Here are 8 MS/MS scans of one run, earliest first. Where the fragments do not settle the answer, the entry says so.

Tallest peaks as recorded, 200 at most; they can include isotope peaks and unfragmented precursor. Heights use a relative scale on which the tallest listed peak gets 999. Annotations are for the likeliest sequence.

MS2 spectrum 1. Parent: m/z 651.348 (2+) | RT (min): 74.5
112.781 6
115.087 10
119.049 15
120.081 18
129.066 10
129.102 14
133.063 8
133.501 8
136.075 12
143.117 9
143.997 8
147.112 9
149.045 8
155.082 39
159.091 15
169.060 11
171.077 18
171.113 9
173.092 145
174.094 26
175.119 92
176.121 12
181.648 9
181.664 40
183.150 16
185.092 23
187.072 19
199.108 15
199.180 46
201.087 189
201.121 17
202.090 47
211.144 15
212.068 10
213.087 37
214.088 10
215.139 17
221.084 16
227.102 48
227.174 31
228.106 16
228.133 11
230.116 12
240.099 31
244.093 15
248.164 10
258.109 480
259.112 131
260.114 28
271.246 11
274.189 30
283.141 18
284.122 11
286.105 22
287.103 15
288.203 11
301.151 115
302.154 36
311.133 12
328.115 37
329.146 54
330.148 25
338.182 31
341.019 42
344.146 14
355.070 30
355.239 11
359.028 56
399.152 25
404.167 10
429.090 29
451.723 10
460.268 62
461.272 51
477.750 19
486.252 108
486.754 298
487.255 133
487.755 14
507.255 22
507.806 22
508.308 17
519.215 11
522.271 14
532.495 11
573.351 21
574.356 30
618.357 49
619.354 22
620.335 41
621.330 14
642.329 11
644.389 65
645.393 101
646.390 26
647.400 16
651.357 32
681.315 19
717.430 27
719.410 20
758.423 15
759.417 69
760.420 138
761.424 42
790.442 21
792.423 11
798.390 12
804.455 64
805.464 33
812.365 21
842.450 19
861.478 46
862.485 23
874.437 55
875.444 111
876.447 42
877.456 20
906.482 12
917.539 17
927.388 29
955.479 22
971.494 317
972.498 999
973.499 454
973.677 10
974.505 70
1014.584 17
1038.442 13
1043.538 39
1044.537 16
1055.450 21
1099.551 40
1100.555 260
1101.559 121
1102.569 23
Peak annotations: 175.12: y1 | 288.20: y2 | 618.36: y5 | 717.43: y6 | 804.46: y7 | 917.54: y8 | 1014.58: y9 | 507.81: y9++ | 287.10: b3 | 642.33: prec-NH3++ | 176.12: y1 M+1 | 508.31: y9++ M+1 | 805.46: y7 M+1
Sequences that fit:
  GDNPLSVTTQLR at M+1	0.85
Calculated mass: 1299.6783 Da | Cleavages seen: 7 of 11 | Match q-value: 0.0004 | Residues the ladder does not order: G1-N3, T8-Q10

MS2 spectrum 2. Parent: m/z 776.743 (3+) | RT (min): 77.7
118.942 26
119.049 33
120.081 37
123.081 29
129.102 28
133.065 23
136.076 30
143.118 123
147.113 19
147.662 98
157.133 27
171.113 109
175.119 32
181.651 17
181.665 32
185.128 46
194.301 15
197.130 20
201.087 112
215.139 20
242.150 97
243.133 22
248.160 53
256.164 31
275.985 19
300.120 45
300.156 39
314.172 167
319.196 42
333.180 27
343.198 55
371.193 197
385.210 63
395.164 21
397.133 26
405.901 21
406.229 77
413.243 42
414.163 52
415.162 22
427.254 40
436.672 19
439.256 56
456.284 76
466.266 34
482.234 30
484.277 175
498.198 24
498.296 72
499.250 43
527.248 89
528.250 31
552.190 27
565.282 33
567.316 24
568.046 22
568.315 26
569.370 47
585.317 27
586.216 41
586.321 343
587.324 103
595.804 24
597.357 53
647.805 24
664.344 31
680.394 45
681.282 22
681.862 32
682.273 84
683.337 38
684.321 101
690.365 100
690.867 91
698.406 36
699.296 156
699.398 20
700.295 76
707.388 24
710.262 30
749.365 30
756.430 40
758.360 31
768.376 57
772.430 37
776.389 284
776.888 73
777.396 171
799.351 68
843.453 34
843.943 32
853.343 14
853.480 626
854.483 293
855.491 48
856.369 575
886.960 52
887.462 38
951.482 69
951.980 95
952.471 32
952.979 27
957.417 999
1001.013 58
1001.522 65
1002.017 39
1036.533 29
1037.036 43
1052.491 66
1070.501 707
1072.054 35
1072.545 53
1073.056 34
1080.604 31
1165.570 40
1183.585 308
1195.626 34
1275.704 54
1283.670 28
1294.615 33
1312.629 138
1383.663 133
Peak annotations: 175.12: y1 | 1275.70: y13 | 843.45: y17++ | 886.96: y18++ | 951.48: y19++ | 1001.01: y20++ | 1036.53: y21++ | 1072.05: y22++ | 185.13: b2 | 256.16: b3 | 1052.49: b11 | 565.28: y5-H2O | 768.38: b9-H2O | 157.13: a2 | 887.46: y18++ M+1 | 951.98: y19++ M+1 | 1001.52: y20++ M+1 | 1002.02: y20++ M+2 | 1037.04: y21++ M+1
Sequences that fit:
  LAAAVESGSEHPIGAAIVAAAHER at M+1	0.55

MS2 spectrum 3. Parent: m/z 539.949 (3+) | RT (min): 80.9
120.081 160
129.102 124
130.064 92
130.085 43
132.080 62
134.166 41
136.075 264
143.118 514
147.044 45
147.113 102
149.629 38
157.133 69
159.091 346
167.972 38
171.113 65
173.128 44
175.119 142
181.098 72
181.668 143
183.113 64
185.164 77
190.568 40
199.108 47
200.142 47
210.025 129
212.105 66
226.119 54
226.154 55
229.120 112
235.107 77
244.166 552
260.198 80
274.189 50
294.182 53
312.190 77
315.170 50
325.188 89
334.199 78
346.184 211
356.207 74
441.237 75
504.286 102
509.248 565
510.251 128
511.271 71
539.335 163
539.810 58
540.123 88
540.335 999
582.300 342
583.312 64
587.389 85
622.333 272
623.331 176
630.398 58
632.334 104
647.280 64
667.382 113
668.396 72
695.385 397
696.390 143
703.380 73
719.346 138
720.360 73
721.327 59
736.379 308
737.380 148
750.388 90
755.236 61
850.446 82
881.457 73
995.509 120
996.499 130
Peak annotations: 175.12: y1 | 346.18: y3 | 509.25: y4 | 622.33: y5 | 736.38: y6 | 356.21: b3 | 582.30: b5 | 695.39: b6 | 881.46: b7 | 441.24: b7++ | 995.51: b8 | 719.35: y6-NH3 | 136.08: immonium Y | 159.09: immonium W | 510.25: y4 M+1 | 623.33: y5 M+1 | 696.39: b6 M+1 | 737.38: y6 M+1
Sequences that fit:
  AQRPELWNLYNGR at M+1	0.99
Calculated mass: 1615.8219 Da | Cleavages seen: 8 of 12 | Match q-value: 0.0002 | Residues the ladder does not order: A1-R3, P4-E5, N11-G12

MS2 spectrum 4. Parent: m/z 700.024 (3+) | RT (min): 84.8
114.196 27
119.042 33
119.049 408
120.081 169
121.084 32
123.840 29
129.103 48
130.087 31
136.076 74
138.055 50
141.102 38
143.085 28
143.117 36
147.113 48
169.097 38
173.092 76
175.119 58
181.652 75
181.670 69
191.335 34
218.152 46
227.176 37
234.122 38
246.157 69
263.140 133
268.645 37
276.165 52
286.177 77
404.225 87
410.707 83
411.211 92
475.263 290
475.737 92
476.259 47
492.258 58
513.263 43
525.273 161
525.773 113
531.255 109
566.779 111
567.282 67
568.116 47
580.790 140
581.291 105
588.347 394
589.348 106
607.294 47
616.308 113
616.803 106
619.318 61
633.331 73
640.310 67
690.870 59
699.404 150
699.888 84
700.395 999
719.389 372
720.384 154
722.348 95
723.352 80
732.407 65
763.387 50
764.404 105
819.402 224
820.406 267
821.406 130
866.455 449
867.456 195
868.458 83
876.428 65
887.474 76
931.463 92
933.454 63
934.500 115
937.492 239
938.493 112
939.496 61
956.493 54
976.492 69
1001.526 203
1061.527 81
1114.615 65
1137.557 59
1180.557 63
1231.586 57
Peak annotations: 175.12: y1 | 276.17: y2 | 404.23: y3 | 475.26: y4 | 588.35: y5 | 719.39: y6 | 866.46: y7 | 937.49: y8 | 619.32: b6 | 732.41: b7 | 580.79: b12++ | 616.31: b13++ | 120.08: immonium F | 121.08: immonium F M+1 | 581.29: b12++ M+1 | 589.35: y5 M+1 | 867.46: y7 M+1 | 868.46: y7 M+2 | 938.49: y8 M+1 | 939.50: y8 M+2
Sequences that fit:
  VPADHVLGGEGQAFMIAQTR at M+1	0.99
Calculated mass: 2096.0473 Da | Cleavages seen: 10 of 19 | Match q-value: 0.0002 | Residues the ladder does not order: V1-V6, G8-Q12

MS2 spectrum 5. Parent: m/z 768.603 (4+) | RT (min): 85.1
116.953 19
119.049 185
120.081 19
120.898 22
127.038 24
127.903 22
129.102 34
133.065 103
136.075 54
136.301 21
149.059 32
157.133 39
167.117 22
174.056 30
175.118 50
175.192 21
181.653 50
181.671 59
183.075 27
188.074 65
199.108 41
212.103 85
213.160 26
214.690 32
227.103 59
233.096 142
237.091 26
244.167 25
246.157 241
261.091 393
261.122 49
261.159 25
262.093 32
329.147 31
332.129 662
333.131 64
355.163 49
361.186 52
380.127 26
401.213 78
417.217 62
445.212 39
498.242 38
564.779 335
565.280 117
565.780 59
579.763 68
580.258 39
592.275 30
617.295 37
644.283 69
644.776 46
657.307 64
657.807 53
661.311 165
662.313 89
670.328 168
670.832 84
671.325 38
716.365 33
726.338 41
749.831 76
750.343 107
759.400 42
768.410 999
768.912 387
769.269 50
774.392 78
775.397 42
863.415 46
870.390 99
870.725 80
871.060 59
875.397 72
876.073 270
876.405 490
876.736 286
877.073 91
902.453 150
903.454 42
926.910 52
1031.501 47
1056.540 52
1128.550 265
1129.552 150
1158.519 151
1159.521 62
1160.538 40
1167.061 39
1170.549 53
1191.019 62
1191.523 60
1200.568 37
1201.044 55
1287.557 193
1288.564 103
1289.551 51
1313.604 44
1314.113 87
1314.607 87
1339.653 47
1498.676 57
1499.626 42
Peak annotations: 175.12: y1 | 246.16: y2 | 361.19: y3 | 498.24: y4 | 661.31: y5 | 774.39: y6 | 902.45: y7 | 1031.50: y8 | 1128.55: y9 | 564.78: y9++ | 1339.65: y11 | 670.33: y11++ | 876.41: y15++ | 1200.57: y20++ | 1313.60: y22++ | 876.07: y22+++ | 261.09: b2 | 332.13: b3 | 445.21: b4 | 644.28: y5-NH3 | 726.34: y12-NH3++ | 233.10: a2 | 417.22: a4 | 199.11: internal PE-CO | 212.10: internal PN | 227.10: internal PE | 355.16: internal PEQ | 136.08: immonium Y | 262.09: b2 M+1 | 333.13: b3 M+1 | 565.28: y9++ M+1 | 565.78: y9++ M+2 | 662.31: y5 M+1 | 670.83: y11++ M+1 | 775.40: y6 M+1 | 903.45: y7 M+1 | 1129.55: y9 M+1 | 1314.11: y22++ M+1 | 1314.61: y22++ M+2
Sequences that fit:
  MEALPEDYDRVPADEPNPEQIYHDAR at M+1	0.99
Calculated mass: 3069.3774 Da | Cleavages seen: 15 of 25 | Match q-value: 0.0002 | Residues the ladder does not order: M1-E2, P5-E6, D7-V11, P12-E15, P16-N17

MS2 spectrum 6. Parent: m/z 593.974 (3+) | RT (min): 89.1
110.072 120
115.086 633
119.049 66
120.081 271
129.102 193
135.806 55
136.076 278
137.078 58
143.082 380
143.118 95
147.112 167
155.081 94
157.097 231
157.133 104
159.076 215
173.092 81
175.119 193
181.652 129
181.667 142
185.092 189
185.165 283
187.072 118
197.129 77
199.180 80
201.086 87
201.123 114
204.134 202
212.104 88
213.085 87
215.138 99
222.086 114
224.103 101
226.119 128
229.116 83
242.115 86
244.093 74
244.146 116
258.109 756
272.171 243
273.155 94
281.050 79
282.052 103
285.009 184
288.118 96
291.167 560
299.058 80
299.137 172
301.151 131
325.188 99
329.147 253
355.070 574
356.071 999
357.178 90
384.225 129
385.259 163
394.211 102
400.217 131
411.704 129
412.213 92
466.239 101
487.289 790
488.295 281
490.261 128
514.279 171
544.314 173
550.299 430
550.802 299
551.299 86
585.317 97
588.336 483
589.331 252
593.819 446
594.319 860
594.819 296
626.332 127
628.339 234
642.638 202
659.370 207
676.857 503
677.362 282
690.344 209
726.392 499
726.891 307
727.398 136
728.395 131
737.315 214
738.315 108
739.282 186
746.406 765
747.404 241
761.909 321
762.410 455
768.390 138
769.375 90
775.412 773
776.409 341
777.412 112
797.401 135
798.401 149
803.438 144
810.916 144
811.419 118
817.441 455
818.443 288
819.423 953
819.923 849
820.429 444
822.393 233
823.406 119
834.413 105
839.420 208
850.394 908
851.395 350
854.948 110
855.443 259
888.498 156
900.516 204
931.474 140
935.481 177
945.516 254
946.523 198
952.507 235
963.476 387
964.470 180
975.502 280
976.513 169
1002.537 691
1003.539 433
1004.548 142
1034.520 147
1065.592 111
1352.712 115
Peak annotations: 147.11: y1 | 204.13: y2 | 291.17: y3 | 487.29: y5 | 244.15: y5++ | 588.34: y6 | 659.37: y7 | 746.41: y8 | 817.44: y9 | 1352.71: y14 | 676.86: y14++ | 726.39: y15++ | 761.91: y16++ | 819.42: y17++ | 854.95: y18++ | 143.08: b2 | 258.11: b3 | 329.15: b4 | 737.32: b8 | 850.39: b9 | 963.48: b10 | 1034.52: b11 | 129.10: y1-H2O | 273.16: y3-H2O | 400.22: y9-H2O++ | 810.92: y17-NH3++ | 115.09: a2 | 301.15: a4 | 822.39: a9 | 935.48: a10 | 155.08: internal AT-H2O | 159.08: internal AS | 173.09: internal AT | 187.07: internal AD | 197.13: internal PV | 357.18: internal ADAV | 488.30: y5 M+1 | 677.36: y14++ M+1 | 726.89: y15++ M+1 | 727.40: y15++ M+2 | 738.32: b8 M+1 | 747.40: y8 M+1 | 762.41: y16++ M+1 | 811.42: y17-NH3++ M+1 | 818.44: y9 M+1 | 819.92: y17++ M+1 | 820.43: y17++ M+2 | 851.40: b9 M+1
Sequences that fit:
  AADAVSEALLASATPVSGK, carrying a sodium ion in place of a proton (+21.982 Da) at an undetermined site	0.90

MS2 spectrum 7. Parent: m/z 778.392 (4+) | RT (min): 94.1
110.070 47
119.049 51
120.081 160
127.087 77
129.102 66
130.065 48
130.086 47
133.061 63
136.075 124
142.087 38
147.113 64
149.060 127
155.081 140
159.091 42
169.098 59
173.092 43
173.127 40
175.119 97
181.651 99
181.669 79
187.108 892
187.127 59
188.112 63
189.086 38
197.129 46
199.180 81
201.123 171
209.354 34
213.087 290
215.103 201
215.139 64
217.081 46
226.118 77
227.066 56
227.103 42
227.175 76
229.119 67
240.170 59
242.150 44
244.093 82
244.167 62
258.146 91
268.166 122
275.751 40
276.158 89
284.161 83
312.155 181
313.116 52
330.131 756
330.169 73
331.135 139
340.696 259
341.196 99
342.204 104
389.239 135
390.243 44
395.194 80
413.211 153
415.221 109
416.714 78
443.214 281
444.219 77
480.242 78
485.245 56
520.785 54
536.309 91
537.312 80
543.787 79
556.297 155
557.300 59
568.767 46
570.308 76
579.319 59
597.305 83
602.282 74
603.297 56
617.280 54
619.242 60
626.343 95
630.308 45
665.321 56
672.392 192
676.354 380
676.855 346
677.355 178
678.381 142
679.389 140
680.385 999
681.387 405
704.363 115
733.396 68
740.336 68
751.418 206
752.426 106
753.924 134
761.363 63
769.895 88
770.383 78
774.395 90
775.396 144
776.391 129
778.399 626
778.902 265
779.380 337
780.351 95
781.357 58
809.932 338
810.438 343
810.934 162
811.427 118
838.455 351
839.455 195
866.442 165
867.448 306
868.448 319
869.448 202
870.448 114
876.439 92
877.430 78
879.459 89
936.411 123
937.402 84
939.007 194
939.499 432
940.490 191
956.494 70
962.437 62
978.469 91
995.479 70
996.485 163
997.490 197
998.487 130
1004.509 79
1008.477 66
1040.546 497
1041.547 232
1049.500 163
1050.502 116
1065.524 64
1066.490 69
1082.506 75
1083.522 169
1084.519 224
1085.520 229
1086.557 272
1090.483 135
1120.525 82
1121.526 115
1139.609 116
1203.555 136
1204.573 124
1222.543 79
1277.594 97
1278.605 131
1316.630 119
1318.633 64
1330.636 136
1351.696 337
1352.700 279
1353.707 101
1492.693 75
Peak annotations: 175.12: y1 | 680.39: y6 | 340.70: y6++ | 751.42: y7 | 838.46: y8 | 939.50: y9 | 1040.55: y10 | 520.79: y10++ | 1139.61: y11 | 570.31: y11++ | 1351.70: y13 | 676.35: y13++ | 809.93: y16++ | 215.10: b2 | 330.13: b3 | 443.21: b4 | 556.30: b5 | 1222.54: b11 | 187.11: a2 | 415.22: a4 | 127.09: internal PG-CO | 155.08: internal PG | 169.10: internal AP | 173.09: internal TA | 173.13: internal VT-CO | 189.09: internal TS | 199.18: internal IL-CO | 201.12: internal VT | 213.09: internal DP | 226.12: internal APG | 227.18: internal IL | 229.12: internal DI | 268.17: internal PGL | 312.16: internal PDV | 342.20: internal DIL | 480.24: internal PGLPD | 110.07: immonium H | 188.11: a2 M+1 | 331.14: b3 M+1 | 341.20: y6++ M+1 | 444.22: b4 M+1 | 557.30: b5 M+1 | 676.86: y13++ M+1 | 677.36: y13++ M+2 | 681.39: y6 M+1 | 752.43: y7 M+1 | 810.44: y16++ M+1 | 810.93: y16++ M+2 | 839.46: y8 M+1 | 1041.55: y10 M+1 | 1352.70: y13 M+1 | 1353.71: y13 M+2
Sequences that fit:
  DVDILLDGEHDPTAPGLPDVTTSAPAVHTR at M+1	0.90
Calculated mass: 3108.5364 Da | Cleavages seen: 14 of 29 | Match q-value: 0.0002 | Residues the ladder does not order: D1-V2, L6-D11, P12-A14, P15-L17, P18-D19, P25-T29

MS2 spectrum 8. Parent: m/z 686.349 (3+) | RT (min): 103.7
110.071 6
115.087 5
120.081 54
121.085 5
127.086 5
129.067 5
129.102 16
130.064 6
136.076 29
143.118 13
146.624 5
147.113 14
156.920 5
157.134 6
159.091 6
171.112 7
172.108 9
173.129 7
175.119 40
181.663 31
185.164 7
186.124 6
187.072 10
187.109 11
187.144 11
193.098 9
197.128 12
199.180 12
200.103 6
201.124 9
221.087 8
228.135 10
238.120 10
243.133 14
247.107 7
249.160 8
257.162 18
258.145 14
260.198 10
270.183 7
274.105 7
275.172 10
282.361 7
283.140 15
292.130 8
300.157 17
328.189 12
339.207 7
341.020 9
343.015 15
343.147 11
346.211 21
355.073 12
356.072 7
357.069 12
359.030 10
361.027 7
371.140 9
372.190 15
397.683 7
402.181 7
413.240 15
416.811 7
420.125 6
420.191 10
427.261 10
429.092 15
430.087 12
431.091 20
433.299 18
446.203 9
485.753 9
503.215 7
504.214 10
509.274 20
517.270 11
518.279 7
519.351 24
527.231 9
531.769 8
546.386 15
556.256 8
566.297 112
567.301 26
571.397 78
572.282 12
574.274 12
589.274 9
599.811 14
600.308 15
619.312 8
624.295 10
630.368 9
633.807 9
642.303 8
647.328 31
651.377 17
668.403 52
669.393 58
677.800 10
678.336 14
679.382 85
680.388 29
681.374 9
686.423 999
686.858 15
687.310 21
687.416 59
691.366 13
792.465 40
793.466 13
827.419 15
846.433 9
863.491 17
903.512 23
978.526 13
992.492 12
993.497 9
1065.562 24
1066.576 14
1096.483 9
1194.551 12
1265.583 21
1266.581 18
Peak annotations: 147.11: y1 | 275.17: y2 | 346.21: y3 | 509.27: y4 | 566.30: y5 | 679.38: y6 | 792.47: y7 | 863.49: y8 | 978.53: y9 | 1065.56: y10 | 171.11: b2 | 228.14: b3 | 572.28: b6 | 992.49: b10 | 1194.55: b12 | 1265.58: b13 | 129.10: y1-H2O | 257.16: y2-H2O | 258.15: y2-NH3 | 827.42: b9-H2O | 143.12: a2 | 274.11: internal SDA | 283.14: internal AGPG | 292.13: internal GYA | 300.16: internal DAL | 402.18: internal GPGW[Trp->Kynurenin] | 413.24: internal DALI | 420.19: internal GW[Trp->Kynurenin]TA | 446.20: internal PGW[Trp->Kynurenin]T | 120.08: immonium F | 136.08: immonium Y | 159.09: immonium W | 121.09: immonium F M+1 | 567.30: y5 M+1 | 680.39: y6 M+1 | 793.47: y7 M+1 | 993.50: b10 M+1 | 1266.58: b13 M+1
Sequences that fit:
  VAGPGW[Trp->Kynurenin]TATFSDALIGYAQK	0.85
Calculated mass: 2056.0266 Da | Cleavages seen: 13 of 19 | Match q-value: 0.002 | Residues the ladder does not order: V1-A2, P4-W6, T7-F10

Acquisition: Derived from Mycobacterium tuberculosis H37Rv. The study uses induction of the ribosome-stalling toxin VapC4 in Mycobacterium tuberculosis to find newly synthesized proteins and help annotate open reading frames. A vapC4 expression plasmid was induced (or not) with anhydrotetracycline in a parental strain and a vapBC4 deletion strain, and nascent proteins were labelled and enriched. Enzymatic digestion was performed using trypsin. The instrument in this experiment was Orbitrap Eclipse.